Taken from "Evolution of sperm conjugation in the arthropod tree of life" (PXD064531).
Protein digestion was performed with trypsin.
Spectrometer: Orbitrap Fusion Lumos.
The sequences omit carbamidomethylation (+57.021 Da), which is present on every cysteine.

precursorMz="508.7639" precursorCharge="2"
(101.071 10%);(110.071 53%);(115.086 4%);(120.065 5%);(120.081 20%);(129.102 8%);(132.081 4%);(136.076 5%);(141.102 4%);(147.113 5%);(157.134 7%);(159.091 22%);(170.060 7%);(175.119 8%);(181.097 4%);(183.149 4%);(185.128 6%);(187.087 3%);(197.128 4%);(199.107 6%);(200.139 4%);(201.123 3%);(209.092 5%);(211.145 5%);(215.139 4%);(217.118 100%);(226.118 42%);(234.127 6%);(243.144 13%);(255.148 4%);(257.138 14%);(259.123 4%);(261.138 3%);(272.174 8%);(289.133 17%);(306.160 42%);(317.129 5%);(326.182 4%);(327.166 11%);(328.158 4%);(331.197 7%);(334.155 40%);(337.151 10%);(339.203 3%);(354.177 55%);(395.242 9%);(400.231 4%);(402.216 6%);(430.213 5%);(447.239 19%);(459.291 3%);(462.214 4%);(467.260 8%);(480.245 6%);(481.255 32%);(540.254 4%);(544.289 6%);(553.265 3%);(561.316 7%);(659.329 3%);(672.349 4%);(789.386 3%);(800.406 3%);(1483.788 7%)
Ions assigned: 120.065 -> y1 +T | 217.118 -> y2 +P | 334.155 -> b2 +WF | 447.239 -> b3 +L | 544.289 -> b4 +P | 672.349 -> b5 +Q | 800.406 -> b6 +Q | 199.107 -> y2-H2O | 327.166 -> y3-H2O | 553.265 -> y5-NH3 | 306.160 -> a2 | 339.203 -> int. LPQ | 354.177 -> int. PQQ | 467.260 -> int. LPQQ | 101.071 -> immonium Q | 120.081 -> immonium F | 159.091 -> immonium W
Top candidate: WFLPQQPT, secure
Chemical formula: C50H69N11O12
Monoisotopic mass: 1015.5127 Da
Precursor error: +0.5 ppm
Bonds covered: 6 of 7
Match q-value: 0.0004
Protein match: Hemocyanin C-terminal domain-containing protein (g.21748, A0A1B6F5E8)
Measured neutral mass: 1015.513 Da
Residues the ladder does not order: W1-F2